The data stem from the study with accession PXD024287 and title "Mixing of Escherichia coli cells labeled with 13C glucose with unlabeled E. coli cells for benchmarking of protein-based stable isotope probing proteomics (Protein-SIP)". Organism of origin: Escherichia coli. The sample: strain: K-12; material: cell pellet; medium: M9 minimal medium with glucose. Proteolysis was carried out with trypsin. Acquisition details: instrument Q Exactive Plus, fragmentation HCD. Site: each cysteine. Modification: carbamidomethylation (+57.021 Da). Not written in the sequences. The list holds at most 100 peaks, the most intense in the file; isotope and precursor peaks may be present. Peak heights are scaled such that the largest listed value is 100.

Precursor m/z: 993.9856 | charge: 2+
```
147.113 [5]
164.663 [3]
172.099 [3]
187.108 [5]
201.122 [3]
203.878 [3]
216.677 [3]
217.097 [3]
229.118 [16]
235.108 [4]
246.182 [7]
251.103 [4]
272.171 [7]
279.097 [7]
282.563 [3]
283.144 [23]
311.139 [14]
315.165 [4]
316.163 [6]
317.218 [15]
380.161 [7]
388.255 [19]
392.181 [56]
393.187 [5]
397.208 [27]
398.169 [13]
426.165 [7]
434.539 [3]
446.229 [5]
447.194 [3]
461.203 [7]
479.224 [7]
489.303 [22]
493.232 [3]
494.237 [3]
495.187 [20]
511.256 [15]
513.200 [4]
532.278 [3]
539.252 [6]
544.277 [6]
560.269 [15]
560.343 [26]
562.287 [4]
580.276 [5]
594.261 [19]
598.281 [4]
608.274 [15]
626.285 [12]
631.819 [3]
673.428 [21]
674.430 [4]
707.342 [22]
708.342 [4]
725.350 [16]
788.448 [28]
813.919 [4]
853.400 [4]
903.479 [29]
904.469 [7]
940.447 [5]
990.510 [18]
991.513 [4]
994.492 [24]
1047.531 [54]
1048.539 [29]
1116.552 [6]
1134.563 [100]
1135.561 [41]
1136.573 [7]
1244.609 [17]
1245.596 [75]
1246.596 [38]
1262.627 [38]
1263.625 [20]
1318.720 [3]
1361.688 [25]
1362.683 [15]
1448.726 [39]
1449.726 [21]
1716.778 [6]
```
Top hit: LDYFSVQSGSN[Deamidated]DIATAAVK
Chance of being right: 99%
Modifications: deamidation on N11
Molecular formula: C87H135N21O32
Theoretical neutral mass: 1985.9582 Da
Mass error: -0.8 ppm
Share of listed intensity explained: 83%
Bonds covered: 17 of 18
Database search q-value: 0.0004
Taxon: Escherichia coli
Observed mass: 1985.957 Da
Fragment ions:
147.113: y1
187.108: SV internal
201.122: a2
217.097: FS-H2O internal
229.118: b2
235.108: FS internal
246.182: y2
251.103: DY-CO internal
279.097: DY internal
283.144: YF-CO internal
311.139: YF internal
315.165: SVQ internal
317.218: y3
380.161: YFS-H2O internal
388.255: y4
392.181: b3
393.187: b3 isotope
398.169: YFS internal
426.165: DYF internal
489.303: y5
511.256: a4
513.200: DYFS internal
539.252: b4
560.343: y6
608.274: b5-H2O
626.285: b5
631.819: y13++
673.428: y7
674.430: y7 isotope
707.342: b6-H2O
708.342: b6-H2O isotope
725.350: b6
788.448: y8
853.400: b7
903.479: y9
940.447: b8
990.510: y10
991.513: y10 isotope
1047.531: y11
1048.539: y11 isotope
1116.552: y12-H2O
1134.563: y12
1135.561: y12 isotope
1136.573: y12 2nd isotope
1244.609: y13-H2O
1245.596: y13-NH3
1246.596: y13-NH3 isotope
1262.627: y13
1263.625: y13 isotope
1361.688: y14
1362.683: y14 isotope
1448.726: y15
1449.726: y15 isotope